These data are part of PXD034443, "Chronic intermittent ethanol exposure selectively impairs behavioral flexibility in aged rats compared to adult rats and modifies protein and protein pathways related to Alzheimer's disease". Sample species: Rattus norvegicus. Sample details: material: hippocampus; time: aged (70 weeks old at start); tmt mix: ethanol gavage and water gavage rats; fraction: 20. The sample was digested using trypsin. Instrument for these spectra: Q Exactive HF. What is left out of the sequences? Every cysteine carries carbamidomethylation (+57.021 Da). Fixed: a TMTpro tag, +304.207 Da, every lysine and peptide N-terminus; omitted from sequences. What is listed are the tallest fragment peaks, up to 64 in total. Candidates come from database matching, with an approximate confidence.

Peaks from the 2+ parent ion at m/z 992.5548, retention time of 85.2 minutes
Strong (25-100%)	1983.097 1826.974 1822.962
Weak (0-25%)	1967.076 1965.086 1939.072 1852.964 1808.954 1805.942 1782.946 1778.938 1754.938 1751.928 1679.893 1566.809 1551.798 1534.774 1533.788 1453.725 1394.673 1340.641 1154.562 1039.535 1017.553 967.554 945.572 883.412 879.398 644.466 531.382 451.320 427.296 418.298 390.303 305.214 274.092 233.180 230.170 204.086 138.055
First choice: LIIWDSYTTNK with a sodium ion in place of a proton (+21.982 Da); the site is not settled (0.90)
Observed mass: 1983.095 Da
Peak annotations: 1566.809 -> y10, 418.298 -> b1, 1453.725 -> y9, 967.554 -> b5, 1340.641 -> y8, 531.382 -> b2, 644.466 -> b3, 305.214 -> whole tag, 1154.562 -> y7, 390.303 -> a1, 1017.553 -> y6, 451.320 -> y1, 1533.788 -> b10